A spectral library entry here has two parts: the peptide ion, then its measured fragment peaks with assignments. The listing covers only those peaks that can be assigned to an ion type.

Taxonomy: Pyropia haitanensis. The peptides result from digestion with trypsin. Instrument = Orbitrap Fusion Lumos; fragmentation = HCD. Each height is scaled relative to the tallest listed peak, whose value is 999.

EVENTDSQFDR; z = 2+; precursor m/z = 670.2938
175.119 268 y1
201.123 999 a2
211.108 270 b2-H2O
216.098 98 int. NT
229.119 230 b2
290.145 137 y2
340.156 90 b3-H2O
358.162 78 b3
437.218 287 y3
548.252 224 y4-NH3
565.269 176 y4
652.309 671 y5
767.335 559 y6
868.389 390 y7
965.407 226 y8-NH3
982.436 623 y8
1093.453 245 y9-H2O
1111.471 780 y9
Confidence in the match: 99%